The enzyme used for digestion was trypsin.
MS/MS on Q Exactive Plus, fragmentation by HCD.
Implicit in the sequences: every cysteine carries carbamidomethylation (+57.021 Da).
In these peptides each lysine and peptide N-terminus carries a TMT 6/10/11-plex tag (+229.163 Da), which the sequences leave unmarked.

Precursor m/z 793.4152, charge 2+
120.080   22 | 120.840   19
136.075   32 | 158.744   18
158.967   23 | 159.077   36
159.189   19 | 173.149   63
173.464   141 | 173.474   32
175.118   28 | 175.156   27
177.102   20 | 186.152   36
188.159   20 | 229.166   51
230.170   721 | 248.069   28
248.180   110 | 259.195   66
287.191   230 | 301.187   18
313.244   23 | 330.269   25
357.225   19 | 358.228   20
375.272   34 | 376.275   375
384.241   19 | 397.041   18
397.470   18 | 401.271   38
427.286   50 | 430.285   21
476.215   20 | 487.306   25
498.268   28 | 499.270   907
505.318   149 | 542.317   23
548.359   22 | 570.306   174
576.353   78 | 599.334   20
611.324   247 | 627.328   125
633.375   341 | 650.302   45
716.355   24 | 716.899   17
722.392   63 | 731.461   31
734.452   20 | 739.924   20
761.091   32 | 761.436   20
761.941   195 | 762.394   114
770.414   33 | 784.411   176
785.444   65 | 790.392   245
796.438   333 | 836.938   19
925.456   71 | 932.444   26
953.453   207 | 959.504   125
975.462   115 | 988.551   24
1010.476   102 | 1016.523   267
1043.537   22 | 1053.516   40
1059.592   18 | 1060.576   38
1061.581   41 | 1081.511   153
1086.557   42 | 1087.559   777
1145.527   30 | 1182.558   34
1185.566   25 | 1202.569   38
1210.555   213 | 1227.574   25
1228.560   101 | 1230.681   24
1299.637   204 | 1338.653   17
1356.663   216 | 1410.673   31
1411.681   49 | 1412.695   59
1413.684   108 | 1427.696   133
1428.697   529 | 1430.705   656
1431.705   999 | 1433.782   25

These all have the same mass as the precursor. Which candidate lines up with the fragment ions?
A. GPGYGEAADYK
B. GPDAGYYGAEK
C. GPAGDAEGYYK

Candidate B, GPDAGYYGAEK. Matched b and y ions by option: 8 for A, 19 for B and 8 for C.

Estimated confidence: almost certain, 99%
Peak identities: 376.275 is y1; 505.318 is y2; 576.353 is y3; 633.375 is y4; 796.438 is y5; 959.504 is y6; 1016.523 is y7; 1087.559 is y8; 1299.637 is y10; 287.191 is b1; 384.241 is b2; 499.270 is b3; 570.306 is b4; 627.328 is b5; 790.392 is b6; 953.453 is b7; 1010.476 is b8; 1081.511 is b9; 1210.555 is b10; 487.306 is y2-H2O; 1185.566 is y9-NH3; 259.195 is a1; 599.334 is a5; 762.394 is a6; 925.456 is a7; 1053.516 is a9; 1182.558 is a10; 784.411 is precursor-H2O²⁺; 136.075 is imm Y; 230.170 is intact tag